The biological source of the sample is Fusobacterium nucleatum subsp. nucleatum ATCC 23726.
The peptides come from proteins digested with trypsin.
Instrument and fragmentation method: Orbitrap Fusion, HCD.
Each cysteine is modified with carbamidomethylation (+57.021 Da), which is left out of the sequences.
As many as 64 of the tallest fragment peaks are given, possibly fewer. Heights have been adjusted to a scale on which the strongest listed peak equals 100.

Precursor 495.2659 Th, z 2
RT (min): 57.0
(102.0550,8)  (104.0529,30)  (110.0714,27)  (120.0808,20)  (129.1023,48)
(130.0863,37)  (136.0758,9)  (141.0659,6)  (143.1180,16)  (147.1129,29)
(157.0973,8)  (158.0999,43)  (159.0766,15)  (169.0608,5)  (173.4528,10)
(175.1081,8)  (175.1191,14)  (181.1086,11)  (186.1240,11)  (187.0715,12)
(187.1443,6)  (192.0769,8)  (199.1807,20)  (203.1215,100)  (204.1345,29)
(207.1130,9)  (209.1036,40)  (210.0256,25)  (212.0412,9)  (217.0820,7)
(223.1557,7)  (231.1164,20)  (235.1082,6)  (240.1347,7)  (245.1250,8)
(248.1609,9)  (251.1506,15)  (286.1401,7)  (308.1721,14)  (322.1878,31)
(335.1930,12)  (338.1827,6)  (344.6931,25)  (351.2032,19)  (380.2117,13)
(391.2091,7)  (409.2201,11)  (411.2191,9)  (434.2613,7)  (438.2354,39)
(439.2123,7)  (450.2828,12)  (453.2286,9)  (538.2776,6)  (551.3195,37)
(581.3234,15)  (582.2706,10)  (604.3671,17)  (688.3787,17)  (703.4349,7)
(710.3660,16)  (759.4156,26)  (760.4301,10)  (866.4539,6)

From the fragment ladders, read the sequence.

Precursor m/z 495.2659 at 2+ works out to 988.517 Da neutral mass.

The y series is read from the C-terminus and starts from water plus a proton (19.018):
y1 147.1129: +128.0951 = K
y2 204.1345: +57.0216 = G
y3 351.2032: +147.0687 = F
y4 438.2354: +87.0322 = S
y5 551.3195: +113.0841 = L/I
y6 688.3787: +137.0592 = H
y7 759.4156: +71.0369 = A
Difference between MH+ and the last y ion: 230.11 = a gap that may be E + T, or M + V (this step gives no order)

b series from the N-terminal end, starting value H+ (1.007):
b2 231.1164: +230.1091 = a gap that may be E + T, or M + V (this step gives no order)
b4 439.2123: +208.0959 = a gap that may be A + H (this step gives no order)

These steps get as far as <gap 230.1091>AHLSFGK, leaving the gaps open. Each L may be isoleucine.

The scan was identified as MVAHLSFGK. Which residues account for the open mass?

MV weighs 230.109, for the gap of 230.1091.
The whole peptide comes to 988.516 Da, against 988.517 measured.

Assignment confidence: 99%
Ions assigned: 104.0529 = immonium M, 110.0714 = immonium H, 120.0808 = immonium F, 129.1023 = y1-H2O+, 130.0863 = y1-NH3+, 147.1129 = y1+, 181.1086 = int. AH-CO, 186.1240 = y2-H2O+, 203.1215 = a2+, 204.1345 = y2+, 207.1130 = int. SF-CO, 209.1036 = int. AH, 223.1557 = int. HL-CO, 231.1164 = b2+, 235.1082 = int. SF, 251.1506 = int. HL, 308.1721 = int. VAH, 322.1878 = int. AHL, 338.1827 = int. HLS, 344.6931 = y6++, 351.2032 = y3+, 380.2117 = y7++, 409.2201 = int. AHLS, 411.2191 = a4+, 438.2354 = y4+, 439.2123 = b4+, 551.3195 = y5+, 688.3787 = y6+, 759.4156 = y7+